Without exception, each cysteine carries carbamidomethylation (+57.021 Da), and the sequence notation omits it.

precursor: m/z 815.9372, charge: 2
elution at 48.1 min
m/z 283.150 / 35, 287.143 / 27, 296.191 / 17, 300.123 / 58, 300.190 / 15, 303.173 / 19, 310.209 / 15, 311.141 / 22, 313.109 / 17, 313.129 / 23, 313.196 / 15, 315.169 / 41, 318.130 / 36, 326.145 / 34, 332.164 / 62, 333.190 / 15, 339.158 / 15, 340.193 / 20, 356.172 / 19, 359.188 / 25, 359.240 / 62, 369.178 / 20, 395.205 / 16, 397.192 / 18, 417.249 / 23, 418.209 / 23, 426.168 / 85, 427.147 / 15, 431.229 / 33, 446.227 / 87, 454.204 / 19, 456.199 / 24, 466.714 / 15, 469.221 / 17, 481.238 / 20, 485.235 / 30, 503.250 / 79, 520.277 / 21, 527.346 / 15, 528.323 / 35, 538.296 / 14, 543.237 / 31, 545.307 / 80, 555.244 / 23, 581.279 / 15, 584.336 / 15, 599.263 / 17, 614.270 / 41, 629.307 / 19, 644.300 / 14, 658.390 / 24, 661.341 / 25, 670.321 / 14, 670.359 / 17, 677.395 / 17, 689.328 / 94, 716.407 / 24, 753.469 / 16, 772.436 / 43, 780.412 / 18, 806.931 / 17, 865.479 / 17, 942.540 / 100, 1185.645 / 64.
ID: STEKGWGLNLGELAR (confidence 0.99)
Molecular formula: C71H115N21O23; Theoretical neutral mass: 1629.8475 Da; Mass error: +7.6 ppm; Matched intensity: 42%; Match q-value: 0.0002; Organism: Hordeum vulgare; Neutral mass: 1629.860 Da
Ions assigned:
m/z 359.240: y3
m/z 545.307: y5
m/z 658.390: y6
m/z 772.436: y7
m/z 942.540: y9
m/z 1185.645: y11
m/z 318.130: b3
m/z 446.227: b4
m/z 503.250: b5
m/z 689.328: b6
m/z 300.123: b3-H2O
m/z 485.235: b5-H2O
m/z 806.931: precursor-H2O++
m/z 315.169: int EKG

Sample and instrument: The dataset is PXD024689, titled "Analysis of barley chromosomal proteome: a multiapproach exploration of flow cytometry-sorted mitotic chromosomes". Sample source (organism): Hordeum vulgare. The study characterises the proteome of barley mitotic metaphase chromosomes purified by flow cytometric sorting, testing several nuclease-assisted protein extraction and peptide fractionation protocols. Enrichment of chromosomal proteins was assessed against the original root-tip homogenate and the chromosome-depleted fraction. Experimental condition: strain: Morex. Digestion: trypsin. MS instrument: maXis.